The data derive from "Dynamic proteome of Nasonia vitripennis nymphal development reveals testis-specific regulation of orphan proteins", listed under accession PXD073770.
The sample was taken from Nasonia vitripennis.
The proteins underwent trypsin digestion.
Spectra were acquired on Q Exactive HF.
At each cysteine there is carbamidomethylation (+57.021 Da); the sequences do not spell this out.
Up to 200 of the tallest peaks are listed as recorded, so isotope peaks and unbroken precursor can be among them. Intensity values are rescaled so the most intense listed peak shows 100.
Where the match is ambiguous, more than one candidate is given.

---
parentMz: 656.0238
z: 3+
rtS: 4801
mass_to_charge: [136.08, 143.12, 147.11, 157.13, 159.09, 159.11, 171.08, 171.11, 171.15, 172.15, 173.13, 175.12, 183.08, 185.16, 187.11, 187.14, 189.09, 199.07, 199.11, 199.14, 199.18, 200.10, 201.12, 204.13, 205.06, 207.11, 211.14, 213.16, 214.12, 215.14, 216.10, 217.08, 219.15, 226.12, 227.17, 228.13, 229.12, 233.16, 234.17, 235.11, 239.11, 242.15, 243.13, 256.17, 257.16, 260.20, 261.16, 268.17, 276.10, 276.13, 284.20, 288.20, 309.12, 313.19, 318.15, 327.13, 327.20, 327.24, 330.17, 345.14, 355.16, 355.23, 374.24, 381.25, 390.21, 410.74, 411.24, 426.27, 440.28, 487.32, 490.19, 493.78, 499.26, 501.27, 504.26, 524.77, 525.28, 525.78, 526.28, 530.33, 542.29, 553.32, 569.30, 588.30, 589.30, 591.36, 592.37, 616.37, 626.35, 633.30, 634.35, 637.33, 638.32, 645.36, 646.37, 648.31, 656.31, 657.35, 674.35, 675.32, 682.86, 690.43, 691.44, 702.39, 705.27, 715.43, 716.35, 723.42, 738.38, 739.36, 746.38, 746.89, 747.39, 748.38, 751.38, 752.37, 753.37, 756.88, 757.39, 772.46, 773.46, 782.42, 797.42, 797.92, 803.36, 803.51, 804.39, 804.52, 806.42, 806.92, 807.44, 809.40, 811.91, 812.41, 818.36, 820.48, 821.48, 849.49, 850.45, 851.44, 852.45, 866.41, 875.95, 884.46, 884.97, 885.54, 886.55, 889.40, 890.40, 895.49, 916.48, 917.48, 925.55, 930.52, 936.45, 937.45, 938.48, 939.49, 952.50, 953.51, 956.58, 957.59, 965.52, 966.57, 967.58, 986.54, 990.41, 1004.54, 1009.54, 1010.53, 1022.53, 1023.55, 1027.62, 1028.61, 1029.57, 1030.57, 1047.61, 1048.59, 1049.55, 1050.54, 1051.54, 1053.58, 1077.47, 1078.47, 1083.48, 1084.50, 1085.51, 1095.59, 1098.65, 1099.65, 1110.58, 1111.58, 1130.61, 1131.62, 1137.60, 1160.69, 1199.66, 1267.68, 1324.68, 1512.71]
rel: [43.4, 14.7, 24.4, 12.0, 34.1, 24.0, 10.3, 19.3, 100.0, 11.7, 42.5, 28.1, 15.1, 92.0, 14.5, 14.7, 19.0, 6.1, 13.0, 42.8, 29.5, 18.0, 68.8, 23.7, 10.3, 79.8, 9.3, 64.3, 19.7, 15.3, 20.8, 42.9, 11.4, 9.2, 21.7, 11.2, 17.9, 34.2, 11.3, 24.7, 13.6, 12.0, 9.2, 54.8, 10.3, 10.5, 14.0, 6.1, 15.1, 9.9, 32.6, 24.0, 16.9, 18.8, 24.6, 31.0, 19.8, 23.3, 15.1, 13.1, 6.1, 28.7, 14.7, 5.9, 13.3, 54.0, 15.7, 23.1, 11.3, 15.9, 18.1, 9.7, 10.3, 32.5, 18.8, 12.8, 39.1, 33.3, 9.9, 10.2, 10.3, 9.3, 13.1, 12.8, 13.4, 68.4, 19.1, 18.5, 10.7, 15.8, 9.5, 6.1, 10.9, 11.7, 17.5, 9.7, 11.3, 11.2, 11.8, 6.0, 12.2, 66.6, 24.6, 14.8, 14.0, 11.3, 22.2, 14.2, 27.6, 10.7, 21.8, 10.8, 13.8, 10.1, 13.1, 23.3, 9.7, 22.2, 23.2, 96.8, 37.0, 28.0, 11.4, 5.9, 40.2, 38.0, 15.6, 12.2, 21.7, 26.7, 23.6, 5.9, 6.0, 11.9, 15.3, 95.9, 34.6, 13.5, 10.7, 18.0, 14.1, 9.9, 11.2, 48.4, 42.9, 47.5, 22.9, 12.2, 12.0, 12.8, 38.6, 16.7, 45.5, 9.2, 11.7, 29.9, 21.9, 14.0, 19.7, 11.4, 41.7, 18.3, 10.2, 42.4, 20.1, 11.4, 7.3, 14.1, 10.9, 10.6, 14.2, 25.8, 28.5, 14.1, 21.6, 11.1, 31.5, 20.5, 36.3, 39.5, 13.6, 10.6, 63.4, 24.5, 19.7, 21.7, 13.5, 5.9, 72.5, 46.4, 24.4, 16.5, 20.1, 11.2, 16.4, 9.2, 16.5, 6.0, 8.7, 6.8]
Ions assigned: 147.11 y1 +K, 204.13 y2 +G, 390.21 y3 +W, 504.26 y4 +N, 633.30 y5 +E, 746.38 y6 +I, 916.48 y8 +GI, 1029.57 y9 +L, 1130.61 y10 +T, 1267.68 y11 +H, 634.35 y11++, 756.88 y14++ +GMG, 806.42 y15++ +V, 884.46 y17++ +GV, 199.14 b2 +VV, 256.17 b3 +G, 355.23 b4 +V, 187.11 y2-NH3, 748.38 y14-NH3++, 797.42 y15-H2O++, 875.95 y17-NH3++, 171.15 a2, 327.24 a4, 159.09 Imm-W, 172.15 a2 iso1, 757.39 y14++ iso1, 797.92 y15-H2O++ iso1, 806.92 y15++ iso1, 884.97 y17++ iso1, 917.48 y8 iso1, 1131.62 y10 iso1
Candidate: VVGVVGMGHTLGIIENWGK (firm)
Modified residues: none | Cleavages seen: 14 of 18 | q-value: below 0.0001 | Precursor neutral mass: 1965.050 Da